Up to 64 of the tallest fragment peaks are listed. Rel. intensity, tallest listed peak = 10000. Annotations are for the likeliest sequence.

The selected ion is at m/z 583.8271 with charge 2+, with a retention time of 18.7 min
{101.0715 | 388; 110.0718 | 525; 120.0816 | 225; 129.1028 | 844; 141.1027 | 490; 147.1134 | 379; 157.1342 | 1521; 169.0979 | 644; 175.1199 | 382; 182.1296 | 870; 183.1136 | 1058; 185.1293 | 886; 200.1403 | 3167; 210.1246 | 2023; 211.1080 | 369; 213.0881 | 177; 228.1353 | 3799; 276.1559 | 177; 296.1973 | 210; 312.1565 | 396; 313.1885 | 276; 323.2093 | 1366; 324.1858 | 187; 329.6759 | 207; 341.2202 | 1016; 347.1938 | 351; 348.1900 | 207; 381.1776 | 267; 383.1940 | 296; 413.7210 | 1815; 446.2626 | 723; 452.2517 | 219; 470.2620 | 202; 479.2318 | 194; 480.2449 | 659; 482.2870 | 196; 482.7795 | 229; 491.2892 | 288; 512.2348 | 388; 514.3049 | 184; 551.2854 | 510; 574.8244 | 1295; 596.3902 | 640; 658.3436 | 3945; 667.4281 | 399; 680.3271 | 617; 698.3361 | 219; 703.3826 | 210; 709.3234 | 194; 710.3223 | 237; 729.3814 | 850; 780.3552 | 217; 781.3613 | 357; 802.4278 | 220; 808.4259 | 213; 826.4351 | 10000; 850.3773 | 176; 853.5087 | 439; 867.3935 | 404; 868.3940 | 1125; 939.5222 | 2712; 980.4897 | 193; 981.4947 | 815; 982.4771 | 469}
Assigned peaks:
101.0715 a1
129.1028 y1-18
141.1027 int. PA-28
147.1134 y1
169.0979 int. PA
200.1403 a2
210.1246 b2-18
211.1080 b2-17
213.0881 int. PD
228.1353 b2
276.1559 y2
312.1565 int. PDV
323.2093 b3-18
329.6759 y6^2
341.2202 b3
347.1938 y3
381.1776 int. PAPD
383.1940 int. APDV
413.7210 y8^2
446.2626 y4
470.2620 y9^2
480.2449 int. PAPDV
512.2348 int. PDVAE
551.2854 int. PAPDVA
574.8244 parent-18^2
658.3436 y6
703.3826 b7-18
729.3814 y7
808.4259 y8-18
826.4351 y8
939.5222 y9
First choice: QVIPAPDVAEK
Est. probability: 99%
Calculated monoisotopic mass: 1165.6343 Da
Mass error: +4.6 ppm
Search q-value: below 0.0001
Protein: Lipoprotein, putative (DVU_0761, Q72E18)
Organism: Nitratidesulfovibrio vulgaris
Neutral mass: 1165.640 Da
Probable co-eluting peptide: AIISATEMGSGK (2+), giving b2 185.1293, y4 348.1900, y5 479.2318, y7 709.3234, y8 780.3552, y9 867.3935

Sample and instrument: Species in the dataset: Nitratidesulfovibrio vulgaris str. Hildenborough and Methanococcus maripaludis S2. Experimental condition: material: whole cells; medium: CCMA medium, anaerobic, 37 °C; time: stationary phase. Proteolysis: trypsin. The spectra come from Orbitrap Exploris 480, and fragmentation was by HCD.